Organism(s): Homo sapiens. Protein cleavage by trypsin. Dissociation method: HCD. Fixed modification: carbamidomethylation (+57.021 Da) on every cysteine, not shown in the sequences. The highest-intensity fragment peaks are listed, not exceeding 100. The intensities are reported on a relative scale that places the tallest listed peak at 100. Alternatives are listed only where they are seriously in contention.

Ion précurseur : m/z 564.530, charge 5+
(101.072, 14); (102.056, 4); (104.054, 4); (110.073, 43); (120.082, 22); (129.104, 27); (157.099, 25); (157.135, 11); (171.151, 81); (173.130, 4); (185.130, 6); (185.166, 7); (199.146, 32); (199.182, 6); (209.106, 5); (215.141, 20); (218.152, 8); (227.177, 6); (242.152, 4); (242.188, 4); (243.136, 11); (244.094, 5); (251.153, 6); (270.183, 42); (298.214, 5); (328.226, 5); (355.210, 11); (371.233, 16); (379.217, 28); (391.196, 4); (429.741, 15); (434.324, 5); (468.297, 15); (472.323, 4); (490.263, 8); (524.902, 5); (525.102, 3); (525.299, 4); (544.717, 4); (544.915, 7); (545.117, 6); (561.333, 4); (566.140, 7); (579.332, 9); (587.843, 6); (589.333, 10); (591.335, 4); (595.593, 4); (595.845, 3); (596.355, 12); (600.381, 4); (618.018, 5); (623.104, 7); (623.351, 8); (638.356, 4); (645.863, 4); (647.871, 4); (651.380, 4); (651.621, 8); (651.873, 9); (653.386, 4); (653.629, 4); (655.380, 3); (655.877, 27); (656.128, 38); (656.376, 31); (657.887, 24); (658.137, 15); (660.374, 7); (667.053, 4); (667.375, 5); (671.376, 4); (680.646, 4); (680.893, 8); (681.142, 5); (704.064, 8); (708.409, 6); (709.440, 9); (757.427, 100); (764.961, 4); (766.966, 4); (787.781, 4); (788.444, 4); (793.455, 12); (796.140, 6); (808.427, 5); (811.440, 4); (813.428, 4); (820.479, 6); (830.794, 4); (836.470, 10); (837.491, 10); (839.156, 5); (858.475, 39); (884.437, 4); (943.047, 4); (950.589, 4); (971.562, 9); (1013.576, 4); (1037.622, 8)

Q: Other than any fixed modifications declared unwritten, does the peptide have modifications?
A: No reportable modification.

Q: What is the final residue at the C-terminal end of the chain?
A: Lysine, i.e. K.

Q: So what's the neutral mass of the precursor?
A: Computed: 2817.614 Da. Method: (m/z − 1.00728) × 5.

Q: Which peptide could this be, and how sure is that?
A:
1. VVLEKEVHDQLLQLHSIQLQLHAK (almost certain, 99%)

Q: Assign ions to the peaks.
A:
- 101.072: immonium Q
- 102.056: immonium E
- 110.073: immonium H
- 129.104: y1-H2O
- 171.151: a2
- 199.146: b2
- 218.152: y2
- 355.210: y3
- 371.233: internal LEK
- 468.297: y4
- 524.902: y22 5+
- 525.102: y22 5+ iso1
- 525.299: y22 5+ iso2
- 544.717: y23 5+
- 544.915: y23 5+ iso1
- 545.117: y23 5+ iso2
- 579.332: y5-NH3
- 587.843: y10 2+
- 596.355: y5
- 645.863: b11 2+
- 704.064: b18 3+
- 708.409: y12 2+
- 709.440: y6
- 757.427: b13-H2O 2+
- 764.961: y13 2+
- 793.455: y20 3+
- 820.479: y7-NH3
- 836.470: y21 3+
- 837.491: y7
- 943.047: y16 2+
- 950.589: y8
- 1037.622: y9